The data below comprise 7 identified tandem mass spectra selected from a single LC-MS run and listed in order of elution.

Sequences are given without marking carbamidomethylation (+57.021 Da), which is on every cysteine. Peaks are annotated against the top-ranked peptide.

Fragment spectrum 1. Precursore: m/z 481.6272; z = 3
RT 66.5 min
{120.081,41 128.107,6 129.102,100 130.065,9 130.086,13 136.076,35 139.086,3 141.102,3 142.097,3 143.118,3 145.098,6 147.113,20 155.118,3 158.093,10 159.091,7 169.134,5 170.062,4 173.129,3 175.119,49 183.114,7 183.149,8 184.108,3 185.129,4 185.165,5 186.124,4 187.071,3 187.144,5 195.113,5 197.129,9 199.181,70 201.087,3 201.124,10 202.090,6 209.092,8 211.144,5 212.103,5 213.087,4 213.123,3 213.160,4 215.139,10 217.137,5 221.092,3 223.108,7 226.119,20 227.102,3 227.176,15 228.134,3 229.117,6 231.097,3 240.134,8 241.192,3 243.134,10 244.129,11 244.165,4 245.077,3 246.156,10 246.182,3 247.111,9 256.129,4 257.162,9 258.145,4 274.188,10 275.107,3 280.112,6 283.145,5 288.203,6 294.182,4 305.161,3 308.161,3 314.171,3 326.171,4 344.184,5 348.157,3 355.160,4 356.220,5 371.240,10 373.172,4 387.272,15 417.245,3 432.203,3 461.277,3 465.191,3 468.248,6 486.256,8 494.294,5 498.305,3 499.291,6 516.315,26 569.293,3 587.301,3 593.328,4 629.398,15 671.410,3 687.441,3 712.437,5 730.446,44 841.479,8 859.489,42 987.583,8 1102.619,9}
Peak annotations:
175.119	y1
274.188	y2
387.272	y3
516.315	y4
629.398	y5
730.446	y6
859.489	y7
987.583	y8
494.294	y8^2
1102.619	y9
227.176	b2
158.093	y1-17
257.162	y2-17
498.305	y4-18
499.291	y4-17
841.479	y7-18
199.181	a2
326.171	int ETI-18
344.184	int ETI
355.160	int DKE-18
356.220	int IEI
373.172	int DKE
486.256	int LDKE
Rank 1: LILDKETIEIVR with an M+1 precursor
ID confidence: 99%
Other candidates: none

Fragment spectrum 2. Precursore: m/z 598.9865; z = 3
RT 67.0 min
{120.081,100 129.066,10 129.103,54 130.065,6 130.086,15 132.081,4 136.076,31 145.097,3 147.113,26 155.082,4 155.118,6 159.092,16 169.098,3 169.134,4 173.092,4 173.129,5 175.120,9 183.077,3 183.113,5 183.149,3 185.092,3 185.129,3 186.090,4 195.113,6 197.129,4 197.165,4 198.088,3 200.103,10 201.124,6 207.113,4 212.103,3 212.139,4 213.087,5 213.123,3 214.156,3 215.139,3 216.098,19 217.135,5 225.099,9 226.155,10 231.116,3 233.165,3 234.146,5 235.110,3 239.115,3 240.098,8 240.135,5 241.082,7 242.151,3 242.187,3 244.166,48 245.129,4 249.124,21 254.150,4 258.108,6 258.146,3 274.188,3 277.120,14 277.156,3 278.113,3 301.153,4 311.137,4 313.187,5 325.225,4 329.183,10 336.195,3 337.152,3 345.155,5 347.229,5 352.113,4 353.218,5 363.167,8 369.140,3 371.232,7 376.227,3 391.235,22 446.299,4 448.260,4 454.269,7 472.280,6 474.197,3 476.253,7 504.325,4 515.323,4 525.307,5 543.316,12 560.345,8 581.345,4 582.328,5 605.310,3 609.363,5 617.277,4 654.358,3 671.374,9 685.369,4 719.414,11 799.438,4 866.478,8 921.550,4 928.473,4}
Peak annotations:
147.113	y1
244.166	y2
391.235	y3
504.325	y4
719.414	y6
866.478	y7
242.187	b2
371.232	b3
472.280	b4
543.316	b5
671.374	b6
336.195	b6^2
799.438	b7
928.473	b8
129.103	y1-18
130.086	y1-17
226.155	y2-18
353.218	b3-18
454.269	b4-18
525.307	b5-18
654.358	b6-17
515.323	a5
301.153	int TAQ
329.183	int SQI
345.155	int FSQ-18
363.167	int FSQ
476.253	int FSQI
120.081	imm F
Rank 1: KIETAQQEFSQIFPK with an M+1 precursor
ID confidence: 99%
Other candidates: none

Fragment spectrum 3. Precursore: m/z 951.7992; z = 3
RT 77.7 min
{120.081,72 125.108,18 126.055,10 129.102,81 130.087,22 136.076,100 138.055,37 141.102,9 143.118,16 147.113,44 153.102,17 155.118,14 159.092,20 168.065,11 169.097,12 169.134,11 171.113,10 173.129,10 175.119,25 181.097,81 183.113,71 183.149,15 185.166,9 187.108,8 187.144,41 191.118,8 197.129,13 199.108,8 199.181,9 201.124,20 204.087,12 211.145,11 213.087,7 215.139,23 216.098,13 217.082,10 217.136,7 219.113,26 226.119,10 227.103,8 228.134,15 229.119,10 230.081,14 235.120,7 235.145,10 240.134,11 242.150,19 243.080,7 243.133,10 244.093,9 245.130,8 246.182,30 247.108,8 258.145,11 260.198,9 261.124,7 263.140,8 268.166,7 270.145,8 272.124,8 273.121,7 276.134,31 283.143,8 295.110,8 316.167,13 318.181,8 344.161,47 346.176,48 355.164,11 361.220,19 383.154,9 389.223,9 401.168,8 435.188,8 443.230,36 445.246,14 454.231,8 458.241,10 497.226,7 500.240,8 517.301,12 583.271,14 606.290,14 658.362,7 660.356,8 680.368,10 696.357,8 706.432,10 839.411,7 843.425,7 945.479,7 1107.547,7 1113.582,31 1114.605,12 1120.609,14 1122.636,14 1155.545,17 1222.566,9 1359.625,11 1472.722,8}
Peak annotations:
147.113	y1
246.182	y2
517.301	y5
680.368	y6
843.425	y7
1107.547	y9
1222.566	y10
1359.625	y11
1472.722	y12
183.113	b2
346.176	b3
445.246	b4
129.102	y1-18
130.087	y1-17
155.118	a2
318.181	a3
272.124	int GVD
273.121	int SQG
435.188	int YGVD
136.076	imm Y
Rank 1: [Delta:H(2)C(2)]-VGYVYM[Oxidation]LQSQGLLHDTYYYGVDVK
ID confidence: 90%
Other candidates: none

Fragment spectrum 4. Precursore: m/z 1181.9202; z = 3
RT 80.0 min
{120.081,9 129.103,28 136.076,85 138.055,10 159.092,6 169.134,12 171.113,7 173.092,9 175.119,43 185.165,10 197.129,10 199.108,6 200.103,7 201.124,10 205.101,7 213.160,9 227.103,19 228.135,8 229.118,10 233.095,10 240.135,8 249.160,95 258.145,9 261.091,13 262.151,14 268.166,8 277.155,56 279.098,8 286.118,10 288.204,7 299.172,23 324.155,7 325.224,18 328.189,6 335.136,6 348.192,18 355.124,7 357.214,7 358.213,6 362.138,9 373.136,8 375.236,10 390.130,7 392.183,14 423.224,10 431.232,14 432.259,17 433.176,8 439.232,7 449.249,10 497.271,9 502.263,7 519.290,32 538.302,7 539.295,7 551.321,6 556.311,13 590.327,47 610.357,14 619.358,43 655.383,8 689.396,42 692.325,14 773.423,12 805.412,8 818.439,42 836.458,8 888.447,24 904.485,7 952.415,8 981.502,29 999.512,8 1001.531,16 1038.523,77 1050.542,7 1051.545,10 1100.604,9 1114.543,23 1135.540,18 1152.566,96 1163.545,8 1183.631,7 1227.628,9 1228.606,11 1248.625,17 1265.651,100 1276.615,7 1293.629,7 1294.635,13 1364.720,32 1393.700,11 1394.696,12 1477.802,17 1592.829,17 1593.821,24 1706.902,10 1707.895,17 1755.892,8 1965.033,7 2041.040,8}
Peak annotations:
175.119	y1
288.204	y2
375.236	y3
432.259	y4
519.290	y5
590.327	y6
689.396	y7
818.439	y8
981.502	y9
1038.523	y10
1152.566	y11
1265.651	y12
1364.720	y13
1477.802	y14
1592.829	y15
1755.892	y16
2041.040	y19
277.155	b2
348.192	b3
952.415	b8
358.213	y3-17
502.263	y5-17
1135.540	y11-17
1248.625	y12-17
431.232	b4-18
249.160	a2
169.134	int PV-28
171.113	int VA
173.092	int AT
185.165	int LV-28
197.129	int PV
199.108	int PE-28
201.124	int SI
205.101	int TM-28
213.160	int LV
227.103	int PE
228.135	int LN
229.118	int DL
233.095	int TM
240.135	int VAS-18
258.145	int VAS
261.091	int ME
279.098	int YD
324.155	int PEP
325.224	int PVK
328.189	int DLV
335.136	int NGY
355.124	int EEN-18
362.138	int TME
373.136	int EEN
392.183	int DLY
423.224	int PEPV
433.176	int ATME
497.271	int PVKGD
551.321	int PEPVK
610.357	int PVKGDL
136.076	imm Y
1593.821	y15 13C
Rank 1: YIATMEENPEPVKGDLYDLVLNGYEVASGSIR with an M+1 precursor
ID confidence: 99%
Other candidates: none

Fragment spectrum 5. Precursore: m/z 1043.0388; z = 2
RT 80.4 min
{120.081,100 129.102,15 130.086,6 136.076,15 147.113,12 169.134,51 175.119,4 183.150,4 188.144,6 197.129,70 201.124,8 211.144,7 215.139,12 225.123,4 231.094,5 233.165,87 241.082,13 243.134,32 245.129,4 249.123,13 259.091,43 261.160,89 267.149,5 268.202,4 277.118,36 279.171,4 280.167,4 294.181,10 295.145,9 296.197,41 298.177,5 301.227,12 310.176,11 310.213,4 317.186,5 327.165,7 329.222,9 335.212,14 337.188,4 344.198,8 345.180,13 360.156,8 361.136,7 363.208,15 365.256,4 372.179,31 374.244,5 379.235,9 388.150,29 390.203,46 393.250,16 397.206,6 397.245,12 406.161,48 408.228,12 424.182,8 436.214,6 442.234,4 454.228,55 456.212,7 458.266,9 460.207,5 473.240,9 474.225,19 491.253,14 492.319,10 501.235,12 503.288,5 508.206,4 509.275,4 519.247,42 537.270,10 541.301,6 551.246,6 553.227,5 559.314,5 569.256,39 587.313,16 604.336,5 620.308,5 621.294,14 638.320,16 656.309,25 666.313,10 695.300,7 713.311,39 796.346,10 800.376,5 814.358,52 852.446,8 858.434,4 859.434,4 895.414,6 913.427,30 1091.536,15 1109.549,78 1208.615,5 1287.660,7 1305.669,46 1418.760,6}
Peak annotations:
147.113	y1
310.176	y2
397.206	y3
454.228	y4
569.256	y5
713.311	y7
814.358	y8
913.427	y9
1109.549	y11
1208.615	y12
1305.669	y13
1418.760	y14
261.160	b2
390.203	b3
519.247	b4
666.313	b5
129.102	y1-18
130.086	y1-17
551.246	y5-18
695.300	y7-18
796.346	y8-18
895.414	y9-18
1091.536	y11-18
1287.660	y13-18
501.235	b4-18
858.434	b7-18
233.165	a2
491.253	a4
638.320	a5
169.134	int PV-28
183.150	int LP-28
197.129	int PV
201.124	int VT
211.144	int LP
215.139	int LE-28
225.123	int LE-18
241.082	int EE-18
243.134	int LE
249.123	int EF-28
259.091	int EE
277.118	int EF
294.181	int PVP
296.197	int VPV
310.213	int LPV
345.180	int VTGS
361.136	int TGSD
372.179	int LEE
388.150	int EEF-18
393.250	int PVPV
397.245	int PVVT
406.161	int EEF
492.319	int PVPVV
541.301	int PVVTGS
120.081	imm F
136.076	imm Y
859.434	b7-18 13C
Rank 1: FLEEFLPVPVVTGSDGSYK with an M+1 precursor
ID confidence: 99%
Other candidates: none

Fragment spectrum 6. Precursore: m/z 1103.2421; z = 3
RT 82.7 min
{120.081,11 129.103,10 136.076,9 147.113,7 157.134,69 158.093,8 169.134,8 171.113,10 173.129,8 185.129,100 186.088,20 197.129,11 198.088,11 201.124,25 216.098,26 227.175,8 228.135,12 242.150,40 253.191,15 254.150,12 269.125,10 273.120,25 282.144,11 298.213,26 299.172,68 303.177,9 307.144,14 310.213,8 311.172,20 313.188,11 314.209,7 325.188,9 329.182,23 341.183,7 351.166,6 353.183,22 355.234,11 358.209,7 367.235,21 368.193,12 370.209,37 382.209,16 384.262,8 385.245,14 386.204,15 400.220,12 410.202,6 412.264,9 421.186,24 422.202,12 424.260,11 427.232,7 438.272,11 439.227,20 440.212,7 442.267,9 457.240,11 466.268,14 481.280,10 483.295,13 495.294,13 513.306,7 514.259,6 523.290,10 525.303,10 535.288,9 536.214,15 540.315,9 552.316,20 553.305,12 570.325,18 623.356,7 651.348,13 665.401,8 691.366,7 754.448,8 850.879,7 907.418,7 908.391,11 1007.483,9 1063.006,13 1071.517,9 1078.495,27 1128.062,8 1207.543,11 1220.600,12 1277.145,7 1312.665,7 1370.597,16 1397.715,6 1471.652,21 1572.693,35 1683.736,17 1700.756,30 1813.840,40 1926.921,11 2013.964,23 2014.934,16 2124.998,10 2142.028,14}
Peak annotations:
147.113	y1
307.144	y2
421.186	y3
536.214	y4
908.391	y7
1078.495	y9
1207.543	y10
1370.597	y11
1471.652	y12
1572.693	y13
1700.756	y14
850.879	y14^2
1813.840	y15
907.418	y15^2
1926.921	y16
2013.964	y17
1007.483	y17^2
2142.028	y18
1071.517	y18^2
1128.062	y19^2
1220.600	y21^2
1277.145	y22^2
1312.665	y23^2
1397.715	y25^2
185.129	b2
298.213	b3
385.245	b4
513.306	b5
570.325	b6
754.448	b8
129.103	y1-18
1683.736	y14-17
2124.998	y18-17
1063.006	y18-17^2
367.235	b4-18
495.294	b5-18
552.316	b6-18
553.305	b6-17
665.401	b7-18
157.134	a2
158.093	int QG-28
171.113	int GL
173.129	int LS-28
186.088	int QG
198.088	int SQ-18
201.124	int LS
216.098	int SQ
227.175	int LL
228.135	int LN
242.150	int IQ
273.120	int SQG
299.172	int QGL
311.172	int LSQ-18
313.188	int AIQ
314.209	int LLS
329.182	int LSQ
355.234	int IIQ
370.209	int QGLA
386.204	int LSQG
400.220	int AIQS
427.232	int NAIQ
442.267	int LLSQ
136.076	imm Y
Rank 1: ALLSQGLALNAIQSIIQTTYEGLRTDDNCK with an M+1 precursor
ID confidence: 99%
Other candidates: none

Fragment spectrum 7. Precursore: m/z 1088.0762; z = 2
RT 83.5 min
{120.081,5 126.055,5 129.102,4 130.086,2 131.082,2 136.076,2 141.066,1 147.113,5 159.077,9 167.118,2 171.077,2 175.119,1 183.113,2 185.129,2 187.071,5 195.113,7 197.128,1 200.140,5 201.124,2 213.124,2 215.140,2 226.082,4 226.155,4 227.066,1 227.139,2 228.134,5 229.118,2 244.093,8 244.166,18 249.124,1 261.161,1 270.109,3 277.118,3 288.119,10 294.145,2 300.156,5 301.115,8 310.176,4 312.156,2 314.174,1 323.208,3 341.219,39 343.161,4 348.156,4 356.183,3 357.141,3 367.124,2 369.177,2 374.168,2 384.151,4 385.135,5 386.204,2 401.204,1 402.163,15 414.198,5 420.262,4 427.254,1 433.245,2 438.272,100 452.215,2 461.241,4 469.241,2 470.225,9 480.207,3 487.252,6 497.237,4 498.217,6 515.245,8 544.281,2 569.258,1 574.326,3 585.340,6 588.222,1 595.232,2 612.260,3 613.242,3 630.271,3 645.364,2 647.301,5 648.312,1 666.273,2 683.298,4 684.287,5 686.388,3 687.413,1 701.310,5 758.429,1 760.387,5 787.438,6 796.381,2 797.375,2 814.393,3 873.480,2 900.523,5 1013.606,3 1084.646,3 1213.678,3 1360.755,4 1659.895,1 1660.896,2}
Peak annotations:
147.113	y1
244.166	y2
341.219	y3
438.272	y4
585.340	y5
686.388	y6
787.438	y7
900.523	y8
1013.606	y9
1084.646	y10
1213.678	y11
1360.755	y12
1659.895	y15
159.077	b2
288.119	b3
402.163	b4
515.245	b5
630.271	b6
701.310	b7
814.393	b8
129.102	y1-18
130.086	y1-17
226.155	y2-18
227.139	y2-17
323.208	y3-18
420.262	y4-18
141.066	b2-18
270.109	b3-18
384.151	b4-18
385.135	b4-17
497.237	b5-18
498.217	b5-17
612.260	b6-18
613.242	b6-17
683.298	b7-18
684.287	b7-17
796.381	b8-18
797.375	b8-17
131.082	a2
374.168	a4
487.252	a5
167.118	int PP-28
185.129	int AL
187.071	int GE
195.113	int PP
197.128	int IT-18
200.140	int NI-28
201.124	int ID-28
215.140	int IT
226.082	int EN-18
228.134	int NI
229.118	int ID
244.093	int EN
249.124	int TF
261.161	int LF
277.118	int FE
300.156	int IDA
301.115	int GEN
314.174	int EAI
343.161	int NID
348.156	int FEA
414.198	int GENI
427.254	int EAII
461.241	int ALFE
120.081	imm F
1660.896	y15 13C
Rank 1: TGENIDALFEAIITTFPPPK with an M+1 precursor
ID confidence: 99%
Other candidates: none

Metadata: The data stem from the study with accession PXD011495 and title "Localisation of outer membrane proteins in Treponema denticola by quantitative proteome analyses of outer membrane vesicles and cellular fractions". The analysed material came from Treponema denticola ATCC 35405. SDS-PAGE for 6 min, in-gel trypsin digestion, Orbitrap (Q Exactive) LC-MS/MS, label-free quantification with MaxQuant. The proteins had been digested by trypsin. Run on Q Exactive, fragmented with HCD.